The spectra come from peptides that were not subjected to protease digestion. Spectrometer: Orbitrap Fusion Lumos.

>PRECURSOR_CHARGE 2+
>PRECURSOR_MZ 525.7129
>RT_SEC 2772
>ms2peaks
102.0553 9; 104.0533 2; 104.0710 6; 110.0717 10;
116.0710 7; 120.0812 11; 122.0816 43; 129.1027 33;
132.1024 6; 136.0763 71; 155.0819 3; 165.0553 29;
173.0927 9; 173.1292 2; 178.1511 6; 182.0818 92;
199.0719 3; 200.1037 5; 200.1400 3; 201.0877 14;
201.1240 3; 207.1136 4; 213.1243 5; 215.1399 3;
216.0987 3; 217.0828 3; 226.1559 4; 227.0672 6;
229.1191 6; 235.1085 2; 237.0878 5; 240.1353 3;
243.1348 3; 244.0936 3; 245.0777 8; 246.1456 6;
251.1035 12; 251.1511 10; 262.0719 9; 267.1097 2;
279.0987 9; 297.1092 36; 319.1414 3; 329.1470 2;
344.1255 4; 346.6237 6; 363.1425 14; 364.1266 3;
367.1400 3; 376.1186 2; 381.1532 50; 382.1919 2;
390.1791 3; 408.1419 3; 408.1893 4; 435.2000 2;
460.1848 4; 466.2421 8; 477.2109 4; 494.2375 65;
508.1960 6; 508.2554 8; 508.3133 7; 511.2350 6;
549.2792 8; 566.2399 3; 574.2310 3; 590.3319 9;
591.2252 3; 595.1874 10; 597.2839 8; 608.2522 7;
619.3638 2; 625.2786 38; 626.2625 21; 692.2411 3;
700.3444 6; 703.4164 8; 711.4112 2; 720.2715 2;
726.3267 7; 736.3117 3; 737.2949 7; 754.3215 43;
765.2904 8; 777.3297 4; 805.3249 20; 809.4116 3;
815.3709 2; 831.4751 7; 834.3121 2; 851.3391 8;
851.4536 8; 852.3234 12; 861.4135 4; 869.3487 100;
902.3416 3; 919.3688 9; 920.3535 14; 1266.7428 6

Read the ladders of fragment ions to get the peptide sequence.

At charge 2+, a precursor m/z of 525.7129 gives a neutral mass of 1049.411 Da.

Reading from the N-terminal end, the b series starts at a proton (1.007):
b2 244.0936: +243.0863 = a gap (could be D + Q, or E + N, or G + W, in either order)
b3 381.1532: +137.0596 = H
b4 494.2375: +113.0843 = L/I
b5 625.2786: +131.0411 = M
b6 754.3215: +129.0429 = E
b7 869.3487: +115.0272 = D
Remainder from the last b ion to MH+ minus water: 163.06 = Y

So far the sequence reads {243.0863}HLMEDY, with masses in place of the unread parts. L is written for L/I.

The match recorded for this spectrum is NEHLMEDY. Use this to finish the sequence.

Gap 243.0863 -> NE (243.086)
Calculated mass 1049.412 Da; observed 1049.411 Da.

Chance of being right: 0.99
Fragment assignments: imm. E at 102.0553 | imm. M at 104.0533 | imm. H at 110.0717 | imm. Y at 136.0763 | y1 at 182.0818 | a2 at 216.0987 | int(ED-CO) at 217.0828 | b2-NH3 at 227.0672 | b2 at 244.0936 | int(ED) at 245.0777 | int(HL) at 251.1511 | int(EH) at 267.1097 | y2-H2O at 279.0987 | y2 at 297.1092 | b3-H2O at 363.1425 | b3-NH3 at 364.1266 | int(MED) at 376.1186 | b3 at 381.1532 | int(HLM) at 382.1919 | y3-H2O at 408.1419 | a4 at 466.2421 | b4-NH3 at 477.2109 | b4 at 494.2375 | int(EHLM) at 511.2350 | a5 at 597.2839 | b5-NH3 at 608.2522 | b5 at 625.2786 | a6 at 726.3267 | b6-H2O at 736.3117 | b6-NH3 at 737.2949 | b6 at 754.3215 | b7-H2O at 851.3391 | b7-NH3 at 852.3234 | b7 at 869.3487